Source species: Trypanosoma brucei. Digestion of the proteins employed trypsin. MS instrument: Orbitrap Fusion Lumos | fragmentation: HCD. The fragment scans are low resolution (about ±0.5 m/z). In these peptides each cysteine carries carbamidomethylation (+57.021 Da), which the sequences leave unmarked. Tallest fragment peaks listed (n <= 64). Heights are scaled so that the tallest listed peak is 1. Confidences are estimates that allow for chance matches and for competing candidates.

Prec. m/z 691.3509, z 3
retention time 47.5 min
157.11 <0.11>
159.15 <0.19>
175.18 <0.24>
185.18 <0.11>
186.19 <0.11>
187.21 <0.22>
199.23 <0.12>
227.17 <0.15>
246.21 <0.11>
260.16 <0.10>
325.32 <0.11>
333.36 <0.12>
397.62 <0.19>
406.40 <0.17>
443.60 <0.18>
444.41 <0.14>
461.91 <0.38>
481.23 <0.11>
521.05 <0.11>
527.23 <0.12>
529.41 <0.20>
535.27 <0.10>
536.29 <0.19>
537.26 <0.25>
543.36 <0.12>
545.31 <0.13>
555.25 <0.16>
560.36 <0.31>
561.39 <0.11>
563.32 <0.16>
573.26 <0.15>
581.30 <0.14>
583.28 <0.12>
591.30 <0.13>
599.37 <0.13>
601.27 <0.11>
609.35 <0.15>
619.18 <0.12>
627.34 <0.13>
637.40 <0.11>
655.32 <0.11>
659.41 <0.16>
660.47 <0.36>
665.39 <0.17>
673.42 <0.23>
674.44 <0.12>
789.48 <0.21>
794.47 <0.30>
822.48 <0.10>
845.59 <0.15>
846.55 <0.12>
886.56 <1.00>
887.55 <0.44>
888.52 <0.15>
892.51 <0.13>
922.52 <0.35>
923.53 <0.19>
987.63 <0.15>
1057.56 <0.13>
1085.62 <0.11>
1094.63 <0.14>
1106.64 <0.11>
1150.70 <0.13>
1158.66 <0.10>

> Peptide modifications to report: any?
The answer is no.

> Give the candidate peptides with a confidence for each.
PARPNEEQYTPEMLQLR
Probability: 99%

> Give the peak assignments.
* 175.18 = y1 +R
* 529.41 = y4 +LQL
* 660.47 = y5 +M
* 789.48 = y6 +E
* 886.56 = y7 +P
* 987.63 = y8 +T
* 1150.70 = y9 +Y
* 325.32 = b3 +PAR
* 536.29 = b5 +PN
* 665.39 = b6 +E
* 333.36 = b6++
* 794.47 = b7 +E
* 922.52 = b8 +Q
* 461.91 = b8++
* 1085.62 = b9 +Y
* 543.36 = b9++
* 637.40 = a6
* 887.55 = y7 isotope
* 923.53 = b8 isotope

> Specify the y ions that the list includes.
y1, y4, y5, y6, y7, y8 and y9.